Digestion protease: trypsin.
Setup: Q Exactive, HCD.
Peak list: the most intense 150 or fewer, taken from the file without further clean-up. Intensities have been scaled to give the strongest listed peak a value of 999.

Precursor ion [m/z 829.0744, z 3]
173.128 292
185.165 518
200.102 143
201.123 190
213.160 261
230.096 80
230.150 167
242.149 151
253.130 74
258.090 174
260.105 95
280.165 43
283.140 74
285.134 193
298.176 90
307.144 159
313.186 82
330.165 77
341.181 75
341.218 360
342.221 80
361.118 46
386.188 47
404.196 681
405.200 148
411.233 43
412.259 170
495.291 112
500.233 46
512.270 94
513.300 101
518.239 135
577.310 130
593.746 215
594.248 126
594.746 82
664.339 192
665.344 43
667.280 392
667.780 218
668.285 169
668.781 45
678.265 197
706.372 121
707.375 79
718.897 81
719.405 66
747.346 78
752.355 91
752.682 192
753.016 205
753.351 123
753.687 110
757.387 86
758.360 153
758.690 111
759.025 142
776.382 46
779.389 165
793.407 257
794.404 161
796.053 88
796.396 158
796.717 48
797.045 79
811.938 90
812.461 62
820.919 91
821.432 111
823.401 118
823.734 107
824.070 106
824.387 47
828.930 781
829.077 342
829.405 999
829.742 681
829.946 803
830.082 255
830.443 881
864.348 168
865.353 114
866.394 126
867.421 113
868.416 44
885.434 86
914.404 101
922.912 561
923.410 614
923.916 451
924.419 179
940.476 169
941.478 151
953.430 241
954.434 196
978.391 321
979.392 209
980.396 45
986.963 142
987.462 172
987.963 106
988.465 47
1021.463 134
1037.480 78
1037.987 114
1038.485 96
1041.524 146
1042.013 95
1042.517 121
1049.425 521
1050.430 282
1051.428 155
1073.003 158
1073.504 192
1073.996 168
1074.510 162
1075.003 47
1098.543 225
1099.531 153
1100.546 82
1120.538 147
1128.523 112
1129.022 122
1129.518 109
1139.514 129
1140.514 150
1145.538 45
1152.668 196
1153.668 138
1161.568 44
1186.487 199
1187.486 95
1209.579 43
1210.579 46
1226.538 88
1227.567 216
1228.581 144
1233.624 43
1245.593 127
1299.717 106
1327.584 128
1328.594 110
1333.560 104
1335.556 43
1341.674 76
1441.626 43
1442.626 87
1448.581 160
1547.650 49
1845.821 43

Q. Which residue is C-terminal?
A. Lysine, written K.

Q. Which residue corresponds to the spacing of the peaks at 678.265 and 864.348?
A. The gap equals 186.083 and corresponds to tryptophan (W), which has a residue mass of 186.079.

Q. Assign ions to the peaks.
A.
y2 +C(cam)K	307.14
y3 +P	404.20
y4 +N	518.24
y5 +C(cam)	678.27
y6 +W	864.35
y7 +N	978.39
y8 +A	1049.43
y9 +H	1186.49
y9++	593.75
y10 +F	1333.56
y10++	667.28
y11 +D	1448.58
y12 +V	1547.65
y15++ +PTV	922.91
y16++ +K	986.96
y17++ +T	1037.48
y18++ +A	1073.00
y19+++ +Q	758.36
y20+++ +L	796.05
b2 +VL	213.16
b3 +Q	341.22
b4 +A	412.26
b5 +T	513.30
b11	1152.67
b12 +F	1299.72
b13++ +H	718.90
b18++	1041.52
y3-H2O	386.19
y15-NH3++	914.40
y19-NH3++	1128.52
b5-H2O	495.29
a2	185.17
precursor-NH3+++	823.40
precursor+++	829.08
internal-TV-CO	173.13
internal-QA	200.10
internal-TV	201.12
internal-PC(cam)-CO	230.10
internal-TK	230.15
internal-LQ	242.15
internal-PC(cam)	258.09
internal-PTV-H2O	280.17
internal-FH	285.13
internal-PTV	298.18
internal-LQA	313.19
internal-PTVVD	512.27
b3 M+1	342.22
y3 M+1	405.20
y9++ M+1	594.25
y9++ M+2	594.75
y10++ M+1	667.78
y10++ M+2	668.29
y10++ M+3	668.78
b13++ M+1	719.41
y19+++ M+1	758.69
y19+++ M+2	759.03
precursor-NH3+++ M+1	823.73
precursor-NH3+++ M+2	824.07
y6 M+1	865.35
y15++ M+1	923.41
y15++ M+2	923.92
y15++ M+3	924.42
y7 M+1	979.39
y7 M+2	980.40
y16++ M+1	987.46
y16++ M+2	987.96
y16++ M+3	988.47
y17++ M+1	1037.99
y17++ M+2	1038.49
y8 M+1	1050.43
y8 M+2	1051.43
y18++ M+1	1073.50
y18++ M+2	1074.00
y19-NH3++ M+1	1129.02
y19-NH3++ M+2	1129.52
b11 M+1	1153.67
y9 M+1	1187.49

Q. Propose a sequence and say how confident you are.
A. VLQATKPTVVDFHANWC(cam)NPC(cam)K (prob. 99%)